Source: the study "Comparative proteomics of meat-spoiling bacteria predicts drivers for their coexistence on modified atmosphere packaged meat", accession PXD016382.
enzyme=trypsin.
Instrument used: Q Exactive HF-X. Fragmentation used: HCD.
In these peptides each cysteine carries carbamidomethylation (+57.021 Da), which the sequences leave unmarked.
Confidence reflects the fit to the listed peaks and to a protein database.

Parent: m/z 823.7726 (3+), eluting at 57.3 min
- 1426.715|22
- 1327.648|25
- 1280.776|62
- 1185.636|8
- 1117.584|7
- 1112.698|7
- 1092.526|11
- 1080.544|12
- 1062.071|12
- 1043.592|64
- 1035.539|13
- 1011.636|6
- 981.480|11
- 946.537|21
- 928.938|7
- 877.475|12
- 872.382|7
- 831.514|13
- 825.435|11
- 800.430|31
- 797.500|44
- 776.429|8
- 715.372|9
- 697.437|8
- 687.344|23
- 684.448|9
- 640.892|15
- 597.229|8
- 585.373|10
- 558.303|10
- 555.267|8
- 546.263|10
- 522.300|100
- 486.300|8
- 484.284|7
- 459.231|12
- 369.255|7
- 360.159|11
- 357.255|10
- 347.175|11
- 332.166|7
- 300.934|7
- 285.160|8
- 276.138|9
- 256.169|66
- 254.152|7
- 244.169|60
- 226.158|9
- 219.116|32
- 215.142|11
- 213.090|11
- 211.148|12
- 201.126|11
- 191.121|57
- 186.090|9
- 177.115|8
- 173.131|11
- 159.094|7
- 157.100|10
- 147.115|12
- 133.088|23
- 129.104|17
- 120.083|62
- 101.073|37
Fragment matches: 101.073 is imm(Q), 120.083 is imm(F), 129.104 is y_1-H2O, 147.115 is y_1, 186.090 is int(QG), 191.121 is a_2, 211.148 is int(IP), 213.090 is int(PN(deam)), 215.142 is int(TL), 219.116 is b_2, 226.158 is y_2-H2O, 244.169 is y_2, 276.138 is int(FQ), 347.175 is b_3, 357.255 is y_3, 360.159 is int(PN(deam)F), 459.231 is int(VPN(deam)F), 486.300 is y_4, 522.300 is y_9 2+, 558.303 is int(PN(deam)FVV), 585.373 is y_5, 687.344 is int(PN(deam)FVVE), 715.372 is y_13 2+, 831.514 is y_7, 946.537 is y_8, 1043.592 is y_9, 1062.071 is y_20 2+, 1117.584 is y_21-NH3 2+, 1327.648 is b_13, 1426.715 is b_14
ID: AFQGTLLAHTDGDVPN(deam)FVVEIPK
Assignment confidence: confident
Calculated mass: 2468.2587 Da
Explained intensity: 59%
Cleavages seen: 12 of 22
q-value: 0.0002
Protein match: Glucose-6-phosphate isomerase (pgi, A0A1D2LA04)
Location: 365-387
Species: Brochothrix thermosphacta
Neutral mass: 2468.296 Da
Order not fixed by the main ion series: A1-F2, G4-T10, D11-D13, F17-V18